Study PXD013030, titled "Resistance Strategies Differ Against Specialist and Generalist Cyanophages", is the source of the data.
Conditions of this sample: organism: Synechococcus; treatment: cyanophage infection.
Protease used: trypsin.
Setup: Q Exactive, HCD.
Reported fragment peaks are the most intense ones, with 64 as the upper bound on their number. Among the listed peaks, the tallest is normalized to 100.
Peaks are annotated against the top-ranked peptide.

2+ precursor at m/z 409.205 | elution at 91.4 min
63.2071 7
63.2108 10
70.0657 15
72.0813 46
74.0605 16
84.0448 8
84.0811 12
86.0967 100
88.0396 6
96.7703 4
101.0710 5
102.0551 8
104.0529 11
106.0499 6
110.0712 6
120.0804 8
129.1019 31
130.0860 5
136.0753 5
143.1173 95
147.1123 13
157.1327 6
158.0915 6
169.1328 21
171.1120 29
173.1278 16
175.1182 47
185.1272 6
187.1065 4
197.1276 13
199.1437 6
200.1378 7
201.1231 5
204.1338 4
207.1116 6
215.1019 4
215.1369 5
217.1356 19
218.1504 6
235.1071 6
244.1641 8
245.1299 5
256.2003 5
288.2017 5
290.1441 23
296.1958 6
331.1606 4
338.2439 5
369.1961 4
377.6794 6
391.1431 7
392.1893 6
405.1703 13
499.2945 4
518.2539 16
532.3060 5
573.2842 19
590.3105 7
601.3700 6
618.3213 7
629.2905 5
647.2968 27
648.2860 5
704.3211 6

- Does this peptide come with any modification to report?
  No, nothing to report.

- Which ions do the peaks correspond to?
  84.04: imm(E-H2O) | 86.10: imm(L/I) | 88.04: imm(D) | 102.06: imm(E) | 143.12: a2 | 158.09: y1-NH3 | 171.11: b2 | 175.12: y1 | 290.14: y2 | 405.17: y3 | 518.25: y4 | 629.29: y5-H2O | 647.30: y5

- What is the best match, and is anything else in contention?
  #1 GLELDDR (0.99)

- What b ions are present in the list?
  b2.

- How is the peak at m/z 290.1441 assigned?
  The ion y2 gives the peak at m/z 290.1441; it corresponds to the last 2 residues (DR), charge 1+.

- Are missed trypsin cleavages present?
  It has none.